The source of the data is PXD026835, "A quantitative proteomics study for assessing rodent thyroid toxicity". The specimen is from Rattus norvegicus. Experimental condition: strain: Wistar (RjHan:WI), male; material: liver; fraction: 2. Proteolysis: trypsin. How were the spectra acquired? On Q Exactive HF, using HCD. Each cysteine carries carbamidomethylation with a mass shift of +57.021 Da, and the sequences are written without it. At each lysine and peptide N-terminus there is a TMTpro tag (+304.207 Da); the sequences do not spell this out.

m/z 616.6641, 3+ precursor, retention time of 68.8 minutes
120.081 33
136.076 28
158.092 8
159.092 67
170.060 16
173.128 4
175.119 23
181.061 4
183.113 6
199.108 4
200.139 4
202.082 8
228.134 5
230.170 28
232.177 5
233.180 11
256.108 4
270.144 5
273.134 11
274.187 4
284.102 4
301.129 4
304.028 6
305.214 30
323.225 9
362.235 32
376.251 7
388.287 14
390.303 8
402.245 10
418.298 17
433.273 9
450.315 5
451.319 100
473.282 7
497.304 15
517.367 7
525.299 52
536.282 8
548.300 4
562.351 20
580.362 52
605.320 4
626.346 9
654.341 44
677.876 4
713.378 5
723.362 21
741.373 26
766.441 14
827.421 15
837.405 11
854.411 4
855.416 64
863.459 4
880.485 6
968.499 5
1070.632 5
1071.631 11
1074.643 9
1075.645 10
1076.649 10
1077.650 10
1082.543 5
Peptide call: GYESNINWEK (very high)
PTMs: only the fixed ones
Calculated monoisotopic mass: 1846.9711 Da
Cleavages seen: 9 of 9
From protein: Aldehyde oxidase 1 (Aox1, Q9Z0U5)
Location: 1139-1148
Species: Rattus norvegicus
Order not shown by the fragments: none
What each peak is:
136.076: immonium Y
159.092: immonium W
200.139: int(NI-CO)
202.082: int(SN)
228.134: int(NI)
273.134: int(NW-CO)
301.129: int(NW)
305.214: intact tag
362.235: b1
451.319: y1
497.304: a2
525.299: b2
562.351: y2-H2O
580.362: y2
626.346: a3
654.341: b3
713.378: a4
723.362: b4-H2O
741.373: b4
766.441: y3
827.421: a5
837.405: b5-H2O
855.416: b5
863.459: y4-NH3
880.485: y4
968.499: b6
1082.543: b7